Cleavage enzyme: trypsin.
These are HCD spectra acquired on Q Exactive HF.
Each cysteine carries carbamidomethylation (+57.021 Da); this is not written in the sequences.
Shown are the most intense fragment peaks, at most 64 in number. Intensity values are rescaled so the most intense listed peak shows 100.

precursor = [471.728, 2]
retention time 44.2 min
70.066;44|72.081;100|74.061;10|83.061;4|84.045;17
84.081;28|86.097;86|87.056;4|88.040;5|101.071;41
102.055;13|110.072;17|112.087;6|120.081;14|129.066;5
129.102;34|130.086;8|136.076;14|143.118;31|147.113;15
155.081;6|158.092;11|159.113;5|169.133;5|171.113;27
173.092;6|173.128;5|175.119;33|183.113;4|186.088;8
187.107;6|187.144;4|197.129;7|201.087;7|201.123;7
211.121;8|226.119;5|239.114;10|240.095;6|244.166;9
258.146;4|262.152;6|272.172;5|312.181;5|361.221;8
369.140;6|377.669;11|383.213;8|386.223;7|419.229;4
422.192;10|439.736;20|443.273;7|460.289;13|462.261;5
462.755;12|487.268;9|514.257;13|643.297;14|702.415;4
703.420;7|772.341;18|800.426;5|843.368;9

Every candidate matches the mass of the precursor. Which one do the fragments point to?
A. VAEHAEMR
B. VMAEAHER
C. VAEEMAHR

VAEEMAHR, listed as C. The number of matched b and y ions is 6 for A, 3 for B and 9 for C.

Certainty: firm, 99%
Fragment matches: y1 at 175.119, y2 at 312.181, y3 at 383.213, y4 at 514.257, y5 at 643.297, y6 at 772.341, y7 at 843.368, y7++ at 422.192, b2 at 171.113, y1-NH3 at 158.092, y6-H2O++ at 377.669, a2 at 143.118, imm(V) at 72.081, imm(E-H2O) at 84.045, imm(E) at 102.055, imm(H) at 110.072, imm(R-NH3) at 112.087